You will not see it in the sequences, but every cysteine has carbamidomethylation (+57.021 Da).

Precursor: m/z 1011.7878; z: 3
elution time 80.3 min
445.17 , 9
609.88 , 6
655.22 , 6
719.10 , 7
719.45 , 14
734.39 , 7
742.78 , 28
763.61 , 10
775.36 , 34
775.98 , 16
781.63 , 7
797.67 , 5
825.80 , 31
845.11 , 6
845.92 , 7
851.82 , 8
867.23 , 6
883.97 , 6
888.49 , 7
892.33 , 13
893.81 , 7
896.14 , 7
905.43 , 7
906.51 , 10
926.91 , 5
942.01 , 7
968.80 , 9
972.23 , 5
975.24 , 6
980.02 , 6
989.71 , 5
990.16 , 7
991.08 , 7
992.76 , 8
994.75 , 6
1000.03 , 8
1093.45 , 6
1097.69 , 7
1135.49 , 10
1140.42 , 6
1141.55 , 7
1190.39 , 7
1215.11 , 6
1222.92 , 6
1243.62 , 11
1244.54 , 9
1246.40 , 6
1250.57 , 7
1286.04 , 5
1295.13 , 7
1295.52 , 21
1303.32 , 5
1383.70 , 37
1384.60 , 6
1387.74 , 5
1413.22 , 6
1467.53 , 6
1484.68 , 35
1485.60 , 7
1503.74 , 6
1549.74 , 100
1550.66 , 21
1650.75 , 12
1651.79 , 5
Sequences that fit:
1. IESDPKEAENQAATPMADDDSVCADIIK, probability 90%
Modifications: only the fixed ones; Mass error: -5.8 ppm; Matched intensity: 53%; From protein: E1 ubiquitin-activating enzyme (AB1Y20_016609, A0AB34IAK8); Position in protein: 818-845; Protein's organism: Prymnesium parvum
What each peak is: 445.17 = b4 | 719.45 = y6 | 742.78 = b14 2+ | 775.36 = y14 2+ | 825.80 = y15 2+ | 892.33 = b17 2+ | 905.43 = y8 | 1135.49 = y10 | 1250.57 = y11 | 1295.13 = y24 2+ | 1383.70 = b13 | 1384.60 = b13 isotope | 1484.68 = b14 | 1485.60 = b14 isotope | 1549.74 = y14 | 1550.66 = y14 isotope | 1650.75 = y15 | 1651.79 = y15 isotope

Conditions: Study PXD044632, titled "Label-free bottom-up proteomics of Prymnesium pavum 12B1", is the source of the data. Sample organism: Prymnesium parvum. Recorded for this sample: strain: 12B1; material: lyophilized cell pellet; extract: tryptic peptides (urea/SDS lysate). The protein sample was treated with trypsin for digestion. Acquisition: CID on Orbitrap Fusion. Expect fragment mass errors of up to 0.5 m/z.